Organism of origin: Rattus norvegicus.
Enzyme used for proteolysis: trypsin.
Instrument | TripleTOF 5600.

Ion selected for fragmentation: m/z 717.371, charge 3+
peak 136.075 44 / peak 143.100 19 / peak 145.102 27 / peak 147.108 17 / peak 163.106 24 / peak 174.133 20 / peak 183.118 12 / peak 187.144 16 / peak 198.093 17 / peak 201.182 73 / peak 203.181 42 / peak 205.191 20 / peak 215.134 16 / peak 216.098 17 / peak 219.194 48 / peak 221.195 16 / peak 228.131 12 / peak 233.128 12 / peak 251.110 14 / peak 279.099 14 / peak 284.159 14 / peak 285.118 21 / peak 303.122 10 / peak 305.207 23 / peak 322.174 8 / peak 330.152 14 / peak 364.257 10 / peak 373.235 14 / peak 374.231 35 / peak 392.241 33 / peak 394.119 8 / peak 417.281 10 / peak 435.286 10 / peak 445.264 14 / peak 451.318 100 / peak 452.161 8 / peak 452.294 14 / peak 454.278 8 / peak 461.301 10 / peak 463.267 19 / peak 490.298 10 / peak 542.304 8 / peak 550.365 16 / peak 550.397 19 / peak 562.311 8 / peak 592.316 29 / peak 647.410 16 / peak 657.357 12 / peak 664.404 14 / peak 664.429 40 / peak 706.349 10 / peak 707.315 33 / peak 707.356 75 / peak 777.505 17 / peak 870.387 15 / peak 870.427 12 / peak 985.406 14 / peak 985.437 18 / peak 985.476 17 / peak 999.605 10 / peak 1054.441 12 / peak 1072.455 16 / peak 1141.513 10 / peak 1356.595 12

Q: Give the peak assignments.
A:
| m/z | ion |
|---|---|
| 451.32 | y1 |
| 550.40 | y2 |
| 664.43 | y3 |
| 777.51 | y4 |
| 392.24 | b1 |
| 592.32 | b3 |
| 707.36 | b4 |
| 870.43 | b5 |
| 647.41 | y3-NH3 |
| 445.26 | b2-H2O |
| 1141.51 | b8-NH3 |
| 1356.60 | b10-NH3 |
| 364.26 | a1 |
| 435.29 | a2 |
| 136.08 | imm. Y |

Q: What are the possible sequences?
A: [iTRAQ8plex]-SAEDYNSSNTLNVK[iTRAQ8plex] (99%)

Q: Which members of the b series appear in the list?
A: b1, b3, b4 and b5.